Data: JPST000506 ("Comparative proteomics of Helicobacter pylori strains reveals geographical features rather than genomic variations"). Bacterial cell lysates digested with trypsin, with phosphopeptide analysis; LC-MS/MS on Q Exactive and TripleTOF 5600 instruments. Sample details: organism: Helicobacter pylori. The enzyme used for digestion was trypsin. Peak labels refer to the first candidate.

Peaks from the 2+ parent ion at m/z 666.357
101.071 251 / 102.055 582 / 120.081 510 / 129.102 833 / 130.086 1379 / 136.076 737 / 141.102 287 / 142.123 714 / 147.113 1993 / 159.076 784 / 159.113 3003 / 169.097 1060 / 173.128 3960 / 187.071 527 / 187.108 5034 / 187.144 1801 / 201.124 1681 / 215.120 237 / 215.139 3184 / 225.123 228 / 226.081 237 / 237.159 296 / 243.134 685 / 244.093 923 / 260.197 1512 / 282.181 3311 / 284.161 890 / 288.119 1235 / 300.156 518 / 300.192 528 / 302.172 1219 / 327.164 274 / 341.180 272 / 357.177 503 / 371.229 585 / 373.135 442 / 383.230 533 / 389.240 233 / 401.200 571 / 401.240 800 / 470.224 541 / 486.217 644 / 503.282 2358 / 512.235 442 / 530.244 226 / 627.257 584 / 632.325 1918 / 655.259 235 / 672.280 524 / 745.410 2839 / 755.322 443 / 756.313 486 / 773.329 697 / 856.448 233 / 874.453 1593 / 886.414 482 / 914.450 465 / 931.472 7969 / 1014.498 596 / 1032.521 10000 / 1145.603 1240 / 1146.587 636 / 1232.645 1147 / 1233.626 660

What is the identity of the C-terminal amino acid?
Lysine (K)

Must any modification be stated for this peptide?
None.

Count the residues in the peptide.
Its length is 12 residues.

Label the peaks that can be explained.
147.113  y1 +K
260.197  y2 +I
389.240  y3 +E
503.282  y4 +N
632.325  y5 +E
745.410  y6 +L
874.453  y7 +E
931.472  y8 +G
1032.521  y9 +T
1145.603  y10 +I
1232.645  y11 +S
187.108  b2 +VS
300.192  b3 +I
401.240  b4 +T
129.102  y1-H2O
130.086  y1-NH3
371.229  y3-H2O
856.448  y7-H2O
914.450  y8-NH3
169.097  b2-H2O
282.181  b3-H2O
383.230  b4-H2O
159.113  a2
159.076  int. TG
173.128  int. SI-CO
187.071  int. GE
187.144  int. IT-CO
201.124  int. SI
215.139  int. IT
225.123  int. EL-H2O
226.081  int. EN-H2O
243.134  int. EL
244.093  int. EN
284.161  int. SIT-H2O
288.119  int. TGE
300.156  int. GEL
302.172  int. SIT
357.177  int. LEN
373.135  int. ENE
401.200  int. ITGE
486.217  int. ELEN
102.055  Imm-E

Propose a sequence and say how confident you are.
{"VSITGELENEIK": "secure, 99%"}

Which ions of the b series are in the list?
b2, b3 and b4.

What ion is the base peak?
You are looking at y9 at m/z 1032.521, which corresponds to the last 9 residues (TGELENEIK), charge 1+.

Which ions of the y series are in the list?
y1, y2, y3, y4, y5, y6, y7, y8, y9, y10 and y11.

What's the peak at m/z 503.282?
The peak at m/z 503.282 comes from y4, that is, the last 4 residues (NEIK), charge 1+.